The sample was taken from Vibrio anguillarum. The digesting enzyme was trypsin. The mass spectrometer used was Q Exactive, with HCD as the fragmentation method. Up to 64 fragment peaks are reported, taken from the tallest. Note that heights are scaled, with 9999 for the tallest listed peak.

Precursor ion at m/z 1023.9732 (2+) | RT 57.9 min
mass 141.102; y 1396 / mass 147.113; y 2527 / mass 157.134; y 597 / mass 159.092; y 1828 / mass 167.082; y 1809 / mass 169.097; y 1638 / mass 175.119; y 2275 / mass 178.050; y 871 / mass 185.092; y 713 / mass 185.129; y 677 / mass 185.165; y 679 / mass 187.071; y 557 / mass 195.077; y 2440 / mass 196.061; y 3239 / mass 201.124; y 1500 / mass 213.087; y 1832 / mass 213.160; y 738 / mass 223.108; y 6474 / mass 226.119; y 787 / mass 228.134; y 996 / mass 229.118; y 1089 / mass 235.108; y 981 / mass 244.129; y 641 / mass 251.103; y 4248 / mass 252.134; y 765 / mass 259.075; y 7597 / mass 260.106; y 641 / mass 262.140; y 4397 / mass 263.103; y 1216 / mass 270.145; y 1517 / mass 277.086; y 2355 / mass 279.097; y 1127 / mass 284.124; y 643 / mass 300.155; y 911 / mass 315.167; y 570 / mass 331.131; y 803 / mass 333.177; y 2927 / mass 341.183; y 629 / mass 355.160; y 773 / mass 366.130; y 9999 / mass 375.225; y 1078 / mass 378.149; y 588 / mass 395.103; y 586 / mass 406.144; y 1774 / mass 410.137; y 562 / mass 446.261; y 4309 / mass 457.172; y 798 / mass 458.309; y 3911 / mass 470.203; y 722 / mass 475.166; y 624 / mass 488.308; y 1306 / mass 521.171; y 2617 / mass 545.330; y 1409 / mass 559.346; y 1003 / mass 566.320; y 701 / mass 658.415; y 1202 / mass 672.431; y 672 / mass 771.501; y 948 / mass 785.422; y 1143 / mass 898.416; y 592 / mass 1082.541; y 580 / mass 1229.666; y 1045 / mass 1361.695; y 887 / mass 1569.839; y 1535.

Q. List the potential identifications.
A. EM[Oxidation]FDFSEDC[Carbamidomethyl]VLLVLADK
Confidence: high, 99%
Other possibilities: none

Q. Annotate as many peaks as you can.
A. 147.113 y1, 213.087 b2-CH4SO, 244.129 y2-H2O, 259.075 b2-H2O, 262.140 y2, 277.086 b2, 300.155 internal LAD, 315.167 y3-H2O, 333.177 y3, 406.144 b3-H2O, 410.137 internal M[Oxidation]FD, 446.261 y4, 521.171 b4-H2O, 545.330 y5, 658.415 y6, 771.501 y7, 1361.695 y12

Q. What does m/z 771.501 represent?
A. For m/z 771.501, the assignment is y7: the last 7 residues (LLVLADK), charge 1+.

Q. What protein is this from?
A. FdtA/QdtA family cupin domain-containing protein (orf15x4, O31013), residues 96 to 112; number of other genes with the same peptide: 2.

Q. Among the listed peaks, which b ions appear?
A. b2.